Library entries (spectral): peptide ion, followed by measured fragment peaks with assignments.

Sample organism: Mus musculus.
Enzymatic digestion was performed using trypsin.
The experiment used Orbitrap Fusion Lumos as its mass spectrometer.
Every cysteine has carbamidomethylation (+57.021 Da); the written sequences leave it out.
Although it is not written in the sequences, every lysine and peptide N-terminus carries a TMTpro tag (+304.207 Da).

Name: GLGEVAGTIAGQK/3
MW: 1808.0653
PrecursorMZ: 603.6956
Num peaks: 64
110.071 14
120.081 20
136.075 8
155.118 9
175.119 7
183.112 16
200.139 70
211.107 9
212.103 7
228.134 35 int(VAG)
230.170 21
240.134 4
268.128 7 int(GEV-H2O)
285.155 5
286.139 26 int(GEV)
296.124 10
296.194 6
305.214 24 intact tag
323.225 11
353.218 6
366.129 6
371.229 5
376.251 7
381.213 7
383.156 14
388.288 11
400.182 21
404.282 6
409.208 5
418.298 7
451.319 100 y1
468.245 9
468.277 10
475.319 10 b2
485.271 4
496.240 5
532.341 11 b3
548.279 6
562.351 20 y2-NH3
576.367 10
579.377 6 y2
580.362 86
628.307 12
636.399 28 y3
661.383 68 b4
661.455 5
693.445 56
707.436 23 y4
723.434 7
732.456 5 a5
741.391 8
748.398 4
760.451 46 b5
806.529 18
831.488 21 b6
888.510 9 b7
920.441 8
921.555 7
971.546 28 b8-H2O
978.577 25
989.556 12 b8
1056.636 5
1197.622 4
1206.713 5
ID confidence: 0.98

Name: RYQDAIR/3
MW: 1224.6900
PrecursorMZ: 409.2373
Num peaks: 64
110.071 23
112.087 14 imm(R-NH3)
115.086 12
116.070 14
120.068 6
136.075 46 imm(Y)
156.113 5
157.133 13 int(AI-CO)
158.092 26 y1-NH3
175.119 100 y1
181.097 4
185.128 5 int(AI)
207.642 23
215.126 6
221.640 9
230.170 10
271.175 12 y2-NH3
276.216 7
288.202 8 y2
292.129 5 int(YQ)
305.214 35 intact tag
322.240 14
323.224 9
359.239 59 y3
376.250 5
388.287 8
407.155 9 int(YQD)
442.272 9
444.288 25
451.319 9
474.266 23 y4
537.335 7
546.230 4
585.298 19 y5-NH3
602.324 17 y5
640.359 4
662.404 5
695.317 6
708.329 6
710.337 7
711.339 10
712.343 29
737.328 11
740.339 8
765.387 42 y6
775.371 5
783.379 11
795.478 10
867.463 48 b4
888.498 6
898.529 9
904.460 8
905.525 15
907.522 10
909.538 10
911.541 16
913.550 7
914.552 7
915.551 34
938.500 6 b5
1052.550 13
1065.660 4
1068.668 10
1069.573 38
ID confidence: 0.99

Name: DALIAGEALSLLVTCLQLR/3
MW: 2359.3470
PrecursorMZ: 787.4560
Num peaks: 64
120.080 6
136.075 4
157.133 2 int(AL-CO)
158.092 2 y1-NH3
173.128 3 int(LS-CO)
175.118 12 y1
181.579 4
183.112 3 int(LS-H2O)
185.128 3 int(AL)
185.164 2
187.071 12 int(GE)
199.180 2
201.086 3 int(EA)
201.123 6 int(LS)
230.113 3
230.170 4
242.149 4 int(LQ)
254.149 5 int(ALS-H2O)
258.108 20 int(AGE)
262.085 3 int(TC)
272.160 2 int(ALS)
284.160 2
288.202 5 y2
296.196 2 int(LSL-H2O)
305.214 4 intact tag
314.207 2 int(LSL)
329.145 2 int(AGEA)
343.143 2
371.191 2 int(IAGE)
375.169 2 int(TCL)
399.234 2 y3-NH3
402.180 2 int(CLQ)
416.261 7 y3
418.298 2
420.241 6 b1
451.319 10
491.277 14 b2
503.226 2 int(TCLQ)
529.345 6 y4
576.366 5 a3
603.359 2
604.361 71 b3
637.382 2
666.343 2
689.375 16 y5
689.450 4 a4
716.441 3
717.445 100 b4
746.395 3
790.422 39 y6
845.503 54 b6
872.469 3 y7-NH3
889.490 52 y7
974.545 46 b7
1002.573 45 y8
1045.582 33 b8
1115.656 16 y9
1158.666 3 b9
1185.669 2 y10-NH3
1202.688 32 y10
1227.687 12 b10-H2O
1245.698 4 b10
1315.772 8 y11
1386.807 2 y12
ID confidence: 0.99

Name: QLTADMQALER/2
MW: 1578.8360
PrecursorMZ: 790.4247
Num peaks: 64
110.071 13
116.070 3
120.080 9
136.075 8
155.081 3
158.092 6 y1-NH3
171.076 3
173.149 3
175.113 3
175.118 36 y1
181.587 7
215.139 3
226.118 4
230.170 18
232.176 4
243.133 4
260.106 3
270.108 3 int(TAD-H2O)
287.135 3 y2-NH3
288.118 5 int(TAD)
304.161 4 y2
305.214 20 intact tag
321.208 2
322.241 2
323.224 12
324.205 4
331.143 5 int(MQA)
348.257 3
376.250 8
376.287 4
388.287 7
392.245 2
400.219 3 y3-NH3
401.202 2 int(LTAD)
404.282 4
405.277 5 a1
406.261 3
417.244 2 y3
418.298 4
433.272 13 b1
451.319 17
488.282 4 y4
546.356 7 b2
548.372 3
552.367 3
616.341 2 y5
647.404 2 b3
664.365 2
715.430 3
745.350 2
747.380 46 y6
747.430 4
833.467 14 b5
862.402 4 y7
917.475 5
933.441 3 y8
964.507 3 b6
1034.494 4 y9
1147.576 5 y10
1157.561 2
1350.677 2
1405.698 4
1406.693 9
1423.715 100
ID confidence: 0.99

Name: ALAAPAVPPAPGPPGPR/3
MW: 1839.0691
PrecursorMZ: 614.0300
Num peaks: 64
110.071 14
120.081 9
136.075 7
141.102 9 int(AP-CO)
155.081 4 int(PG)
159.091 6
167.118 2 int(PP-CO)
169.097 13 int(AP)
175.119 11 y1
195.112 7 int(PP)
230.170 24
232.177 6
248.193 2
255.145 3 y2-NH3
266.150 7 int(PPA)
272.171 3 y2
288.202 2
305.214 24 intact tag
323.225 17
348.256 4 a1
362.236 2
376.251 19 b1
376.287 3
388.287 8
390.303 4
404.282 11
406.261 7
418.298 8
426.245 3 y4
439.280 4
451.319 39
463.266 6
467.275 3
468.277 4
477.299 3
489.335 21 b2
503.351 5
506.272 4 y5-NH3
522.357 5
523.298 16 y5
547.340 4
548.373 19
560.372 49 b3
564.404 5
572.372 4
580.320 10 y6
581.361 6
590.382 13
603.414 3 a4
631.409 87 b4
636.367 2
637.385 4
660.345 7 y7-NH3
677.372 65 y7
680.429 4
728.462 3 b5
748.409 16 y8
771.504 6 a6
799.498 26 b6
845.461 44 y9
898.567 4 b7
925.488 5 y10-NH3
942.514 100 y10
1071.659 24
ID confidence: 0.99